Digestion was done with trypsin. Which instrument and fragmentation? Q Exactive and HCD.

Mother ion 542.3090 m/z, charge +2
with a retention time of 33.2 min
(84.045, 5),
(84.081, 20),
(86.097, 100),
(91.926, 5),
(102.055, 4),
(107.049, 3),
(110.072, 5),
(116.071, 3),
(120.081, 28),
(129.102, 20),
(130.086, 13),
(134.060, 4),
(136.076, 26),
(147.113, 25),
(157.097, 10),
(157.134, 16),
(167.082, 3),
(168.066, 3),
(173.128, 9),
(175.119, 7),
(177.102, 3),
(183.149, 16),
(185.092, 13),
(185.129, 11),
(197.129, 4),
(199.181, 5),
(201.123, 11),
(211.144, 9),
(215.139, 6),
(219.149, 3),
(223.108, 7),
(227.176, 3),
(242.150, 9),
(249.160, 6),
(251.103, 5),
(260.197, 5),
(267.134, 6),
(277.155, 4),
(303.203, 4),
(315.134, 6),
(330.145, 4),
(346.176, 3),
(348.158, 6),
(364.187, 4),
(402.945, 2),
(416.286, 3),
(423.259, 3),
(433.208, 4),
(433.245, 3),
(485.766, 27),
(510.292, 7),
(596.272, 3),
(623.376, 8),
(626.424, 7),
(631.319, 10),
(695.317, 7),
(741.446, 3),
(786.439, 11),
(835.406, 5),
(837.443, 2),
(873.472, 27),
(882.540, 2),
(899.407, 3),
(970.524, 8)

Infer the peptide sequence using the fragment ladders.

Charge 2+ and m/z 542.3090 put the neutral mass of the precursor at 1082.603 Da.

Take water plus a proton (19.018) as the start and read the y series from the C-terminus:
y1 147.113: +128.095 = K
y2 260.197: +113.084 = L/I
y3 423.259: +163.062 = Y
y4 510.292: +87.033 = S
y5 623.376: +113.084 = L/I
y6 786.439: +163.063 = Y
y7 873.472: +87.033 = S
y8 970.524: +97.052 = P
Whole peptide (MH+) minus the last y ion: 113.09 = L/I

The match is LPSYLSYLK (calculated mass 1082.601 Da). Telling L from I takes more than these masses.

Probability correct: 0.99
Fragment annotation:
147.113 y1
260.197 y2
423.259 y3
510.292 y4
623.376 y5
786.439 y6
873.472 y7
970.524 y8
485.766 y8++
211.144 b2
129.102 y1-H2O
130.086 y1-NH3
183.149 a2
157.097 int. PS-CO
167.082 int. PS-H2O
173.128 int. LS-CO
185.092 int. PS
201.123 int. LS
223.108 int. SY-CO
249.160 int. YL-CO
251.103 int. SY
277.155 int. YL
330.145 int. PSY-H2O
346.176 int. SYL-H2O
348.158 int. PSY
364.187 int. SYL
84.081 imm(K-NH3)
86.097 imm(L/I)
136.076 imm(Y)